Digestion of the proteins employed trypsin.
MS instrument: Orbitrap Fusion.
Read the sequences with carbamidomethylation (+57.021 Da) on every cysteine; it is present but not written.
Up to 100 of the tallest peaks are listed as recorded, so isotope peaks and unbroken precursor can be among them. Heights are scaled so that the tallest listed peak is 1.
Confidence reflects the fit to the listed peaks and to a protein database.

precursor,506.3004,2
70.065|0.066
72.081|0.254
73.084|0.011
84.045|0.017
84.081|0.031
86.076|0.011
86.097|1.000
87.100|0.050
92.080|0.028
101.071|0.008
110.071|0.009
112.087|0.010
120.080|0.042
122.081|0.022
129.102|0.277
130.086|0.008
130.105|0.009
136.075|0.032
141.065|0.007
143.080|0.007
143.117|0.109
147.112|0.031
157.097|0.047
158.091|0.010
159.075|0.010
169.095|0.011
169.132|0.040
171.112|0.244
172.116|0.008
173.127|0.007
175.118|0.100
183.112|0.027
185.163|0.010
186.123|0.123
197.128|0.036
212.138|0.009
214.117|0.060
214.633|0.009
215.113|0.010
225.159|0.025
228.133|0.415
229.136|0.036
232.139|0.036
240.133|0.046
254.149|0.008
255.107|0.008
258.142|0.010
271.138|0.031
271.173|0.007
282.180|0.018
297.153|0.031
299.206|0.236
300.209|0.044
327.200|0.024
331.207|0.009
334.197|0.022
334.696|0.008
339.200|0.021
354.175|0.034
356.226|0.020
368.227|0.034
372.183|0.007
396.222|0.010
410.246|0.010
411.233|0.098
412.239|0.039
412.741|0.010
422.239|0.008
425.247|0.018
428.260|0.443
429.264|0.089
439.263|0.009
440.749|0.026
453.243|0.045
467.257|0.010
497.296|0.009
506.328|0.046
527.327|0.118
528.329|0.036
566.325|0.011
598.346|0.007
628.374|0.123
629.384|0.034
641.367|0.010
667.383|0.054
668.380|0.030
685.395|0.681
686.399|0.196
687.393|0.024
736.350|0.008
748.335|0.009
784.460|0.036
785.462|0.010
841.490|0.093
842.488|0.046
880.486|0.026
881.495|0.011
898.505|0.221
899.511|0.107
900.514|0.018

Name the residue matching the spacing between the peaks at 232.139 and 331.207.
A gap of 99.068 fits valine (V), residue mass 99.068.

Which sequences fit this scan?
{"VGGIGTVPVGR": "99%"}

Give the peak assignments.
imm(P) = 70.065, imm(V) = 72.081, imm(V) 13C = 73.084, imm(L/I) = 86.097, imm(L/I) 13C = 87.100, imm(R-17) = 112.087, a2 = 129.102, a2 13C = 130.105, int. GT-18 = 141.065, int. GI-28 = 143.117, b2 = 157.097, y1-17 = 158.091, int. GT = 159.075, int. VP-28 = 169.132, int. GI = 171.112, int. GI 13C = 172.116, y1 = 175.118, a3 = 186.123, int. VP = 197.128, b3 = 214.117, y2-17 = 215.113, int. GGI = 228.133, int. GGI 13C = 229.136, y2 = 232.139, int. GTV-18 = 240.133, int. PVG = 254.149, int. GTV = 258.142, a4 = 299.206, a4 13C = 300.209, b4 = 327.200, y3 = 331.207, y7-18(2+) = 334.197, y7-18(2+) 13C = 334.696, y4-18 = 410.246, y4-17 = 411.233, y4-17 13C = 412.239, y4 = 428.260, y4 13C = 429.264, b6-18 = 467.257, prec-18(2+) = 497.296, y5 = 527.327, y5 13C = 528.329, b7-18 = 566.325, y6 = 628.374, y7-18 = 667.383, y7-18 13C = 668.380, y7 = 685.395, y7 13C = 686.399

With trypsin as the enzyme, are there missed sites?
No missed sites.

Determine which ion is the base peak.
For m/z 86.097, the assignment is imm(L/I): the immonium ion of leucine or isoleucine.

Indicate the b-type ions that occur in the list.
b2, b3 and b4.

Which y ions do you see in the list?
y1, y2, y3, y4, y5, y6 and y7.